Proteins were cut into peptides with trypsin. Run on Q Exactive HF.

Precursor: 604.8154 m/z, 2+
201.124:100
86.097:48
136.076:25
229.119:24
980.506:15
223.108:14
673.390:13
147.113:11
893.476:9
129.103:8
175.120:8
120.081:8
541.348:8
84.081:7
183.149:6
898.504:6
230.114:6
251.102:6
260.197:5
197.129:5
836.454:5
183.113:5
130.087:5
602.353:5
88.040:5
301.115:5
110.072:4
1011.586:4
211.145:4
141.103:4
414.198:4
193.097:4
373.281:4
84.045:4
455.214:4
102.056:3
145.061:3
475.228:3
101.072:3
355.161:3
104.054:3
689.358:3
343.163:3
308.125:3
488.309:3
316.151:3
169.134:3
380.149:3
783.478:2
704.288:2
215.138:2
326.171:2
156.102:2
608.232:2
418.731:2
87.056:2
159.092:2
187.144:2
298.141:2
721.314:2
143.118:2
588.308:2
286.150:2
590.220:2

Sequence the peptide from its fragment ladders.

From precursor m/z 604.8154 and charge 2+, the neutral mass comes to 1207.616 Da.

The y ladder begins at 19.018 (water plus a proton) and is read from the C-terminus:
y1 147.113: +128.095 = K
y2 260.197: +113.084 = L/I
y3 373.281: +113.084 = L/I
y4 488.309: +115.028 = D
y5 602.353: +114.044 = N
y6 673.390: +71.037 = A
y7 836.454: +163.064 = Y
y8 893.476: +57.022 = G
y9 980.506: +87.030 = S
From the end of the y ladder to the whole peptide (MH+): 228.12 = a gap, perhaps D + L/I, or E + V

In the b series, reading runs from the N-terminus and begins at a proton (1.007):
b2 229.119: +228.112 = a gap, perhaps D + L/I, or E + V, or M + P
b3 316.151: +87.032 = S
b? 721.314: +405.163 = a stretch of undetermined residues

So far the sequence reads <gap 228.112>SGYANDLLK, with masses in place of the unread parts. Each L may be isoleucine.

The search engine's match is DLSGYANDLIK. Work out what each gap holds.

DL accounts for the 228.112 gap (calc. 228.111).
Peptide mass: 1207.608 Da (calculated).

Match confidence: high
Assignments:
84.081: immonium K-NH3
86.097: immonium L/I
87.056: immonium N
88.040: a1
129.103: y1-H2O
130.087: y1-NH3
136.076: immonium Y
145.061: internal SG
147.113: y1
201.124: a2
229.119: b2
260.197: y2
298.141: b3-H2O
301.115: internal AND
308.125: internal SGY
316.151: b3
343.163: internal NDL
355.161: b4-H2O
373.281: y3
414.198: internal ANDL
418.731: y7++
488.309: y4
602.353: y5
673.390: y6
704.288: b7-NH3
721.314: b7
836.454: y7
893.476: y8
980.506: y9